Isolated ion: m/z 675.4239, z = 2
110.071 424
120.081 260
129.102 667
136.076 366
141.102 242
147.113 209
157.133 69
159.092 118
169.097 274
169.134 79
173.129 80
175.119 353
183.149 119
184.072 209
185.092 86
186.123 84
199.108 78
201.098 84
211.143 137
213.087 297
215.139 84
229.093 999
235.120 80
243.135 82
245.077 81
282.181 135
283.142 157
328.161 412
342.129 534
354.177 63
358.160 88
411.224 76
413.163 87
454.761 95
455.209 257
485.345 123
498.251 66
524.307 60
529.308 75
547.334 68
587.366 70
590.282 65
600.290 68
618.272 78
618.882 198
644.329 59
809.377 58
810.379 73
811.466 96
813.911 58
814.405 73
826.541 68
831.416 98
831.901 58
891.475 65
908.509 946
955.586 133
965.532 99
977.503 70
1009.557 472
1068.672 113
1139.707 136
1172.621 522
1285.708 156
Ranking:
1. IPALELVEPIKK [0.90]
Elemental formula: C64H112N14O17
Precursor mass error: +0.2 ppm
Matched intensity: 18%
From protein: Prosaposin (PSAP, P07602)
Position in protein: 293-304
Neutral mass: 1348.833 Da
Cleavage: one end was not made by the enzyme
Order taken from the database: L6-E8, P9-K11
Fragment annotation: 147.113 y1, 485.345 y4, 826.541 y7, 955.586 y8, 1068.672 y9, 1139.707 y10, 618.882 y11^2, 211.143 b2, 282.181 b3, 524.307 b5, 129.102 y1-18, 183.149 a2

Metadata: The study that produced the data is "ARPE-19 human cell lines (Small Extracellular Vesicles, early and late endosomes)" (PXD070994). Species of origin: Homo sapiens. Conditions of this sample: strain: ARPE-19; material: late endosomes; genotype: wild type. Protein digestion was performed with trypsin. The spectra were recorded on Q Exactive HF.